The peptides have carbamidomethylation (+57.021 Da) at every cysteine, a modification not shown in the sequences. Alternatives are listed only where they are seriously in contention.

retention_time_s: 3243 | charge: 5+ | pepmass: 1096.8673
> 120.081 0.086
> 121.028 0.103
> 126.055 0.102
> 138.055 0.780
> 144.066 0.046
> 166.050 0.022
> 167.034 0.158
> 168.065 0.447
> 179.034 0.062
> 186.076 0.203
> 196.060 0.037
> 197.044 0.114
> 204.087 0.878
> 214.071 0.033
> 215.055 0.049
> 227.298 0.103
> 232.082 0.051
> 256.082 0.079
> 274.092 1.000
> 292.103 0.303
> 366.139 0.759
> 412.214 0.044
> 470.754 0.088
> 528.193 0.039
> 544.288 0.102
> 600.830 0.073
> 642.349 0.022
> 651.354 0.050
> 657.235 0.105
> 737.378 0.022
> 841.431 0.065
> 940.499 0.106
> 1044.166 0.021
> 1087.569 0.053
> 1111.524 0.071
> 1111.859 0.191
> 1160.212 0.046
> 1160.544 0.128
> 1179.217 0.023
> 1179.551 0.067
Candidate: RHAELSFVFLTDGVTGN[Glycan:HexNAc4Hex5Fuc1NeuAc2]DSLHESAHSM[Oxidation]R, 90%
Chemical formula: C223H351N47O110S
Error: -0.7 ppm
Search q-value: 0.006
Precursor neutral mass: 5479.300 Da
Residues the ladder does not order: R1-F7, D12-G13, V14-R28
Fragment annotation: 274.092: NeuAc-H2O, 204.087: HexNAc, 138.055: HexNAc fragment, 366.139: HexHexNAc, 168.065: HexNAc-2H2O, 292.103: NeuAc, 186.076: HexNAc-H2O, 1111.859: Y1+++ iso1, 1160.544: Y1+Fuc+++ iso1, 940.499: b8, 657.235: HexHexNAcNeuAc, 544.288: b9++, 470.754: b8++, 120.081: imm(F), 600.830: b10++, 1111.524: Y1+++, 1179.551: Y2+++ iso1, 841.431: b7, 1087.569: b9, 651.354: b11++, 1160.212: Y1+Fuc+++, 144.066: HexNAc fragment, 412.214: b7-H2O++, 528.193: Hex2HexNAc, 1179.217: Y2+++, 642.349: b11-H2O++, 737.378: b13++

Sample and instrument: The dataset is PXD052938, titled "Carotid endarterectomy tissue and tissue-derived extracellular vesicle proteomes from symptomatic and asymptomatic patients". In terms of species, the sample is from Homo sapiens. Tissue was pulverised and extracted in RIPA buffer. EVs were isolated by collagenase digestion, size exclusion chromatography and density gradient ultracentrifugation. Digestion used the PreOmics iST kit (Lys-C/trypsin). Label-free LC-MS/MS was run on an Orbitrap Exploris 480. The proteins had been digested by trypsin. The mass spectrometer used was Orbitrap Exploris 480, with HCD as the fragmentation method.